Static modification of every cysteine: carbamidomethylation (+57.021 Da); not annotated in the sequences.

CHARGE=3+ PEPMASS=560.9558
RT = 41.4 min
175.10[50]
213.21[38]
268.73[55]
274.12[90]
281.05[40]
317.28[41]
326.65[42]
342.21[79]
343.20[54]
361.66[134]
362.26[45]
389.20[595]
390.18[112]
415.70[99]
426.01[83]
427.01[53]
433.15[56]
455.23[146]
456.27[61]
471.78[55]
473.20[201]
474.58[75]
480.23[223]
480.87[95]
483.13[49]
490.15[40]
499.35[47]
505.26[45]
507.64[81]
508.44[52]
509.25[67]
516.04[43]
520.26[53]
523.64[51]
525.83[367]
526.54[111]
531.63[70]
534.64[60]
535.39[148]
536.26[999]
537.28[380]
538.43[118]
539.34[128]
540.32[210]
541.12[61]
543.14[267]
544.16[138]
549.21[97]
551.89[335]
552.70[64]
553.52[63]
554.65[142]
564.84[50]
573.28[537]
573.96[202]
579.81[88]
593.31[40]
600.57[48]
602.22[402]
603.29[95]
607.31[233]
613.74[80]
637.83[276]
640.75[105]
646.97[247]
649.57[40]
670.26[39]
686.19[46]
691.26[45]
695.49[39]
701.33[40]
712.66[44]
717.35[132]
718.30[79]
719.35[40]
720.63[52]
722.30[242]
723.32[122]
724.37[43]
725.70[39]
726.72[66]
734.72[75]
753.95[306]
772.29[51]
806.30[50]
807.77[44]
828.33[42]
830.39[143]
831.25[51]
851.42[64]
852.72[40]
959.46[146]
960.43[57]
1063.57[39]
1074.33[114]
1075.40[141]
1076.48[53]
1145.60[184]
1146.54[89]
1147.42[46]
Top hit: VLELFDLEDAFDVR
Assignment confidence: 99%
Modifications: none
Molecular formula: C77H117N17O25
Monoisotopic mass: 1679.8407 Da
Precursor error: +2.9 ppm
Bonds covered: 12 of 13
Explained peaks: 175.10 is y1 | 274.12 is y2 | 389.20 is y3 | 536.26 is y4 | 607.31 is y5 | 722.30 is y6 | 361.66 is y6²⁺ | 851.42 is y7 | 426.01 is y7²⁺ | 540.32 is y9²⁺ | 613.74 is y10²⁺ | 670.26 is y11²⁺ | 213.21 is b2 | 342.21 is b3 | 455.23 is b4 | 602.22 is b5 | 717.35 is b6 | 830.39 is b7 | 415.70 is b7²⁺ | 959.46 is b8 | 480.23 is b8²⁺ | 1145.60 is b10 | 573.28 is b10²⁺ | 646.97 is b11²⁺ | 753.95 is b13²⁺ | 637.83 is b11-H2O²⁺ | 390.18 is y3 iso1 | 456.27 is b4 iso1 | 537.28 is y4 iso1 | 603.29 is b5 iso1 | 718.30 is b6 iso1 | 723.32 is y6 iso1 | 831.25 is b7 iso1 | 960.43 is b8 iso1 | 1146.54 is b10 iso1

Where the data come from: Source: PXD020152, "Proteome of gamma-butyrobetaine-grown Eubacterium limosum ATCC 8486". The sample originates from Eubacterium limosum. Conditions of this sample: strain: ATCC 8486; genome: CP019962.1; material: cells; treatment: gamma-butyrobetaine as growth substrate; dose: 50 mM; medium: defined anaerobic low salt medium. Digestion protease: trypsin. Instrument | Orbitrap Fusion. The fragment scans are low resolution (about ±0.5 m/z).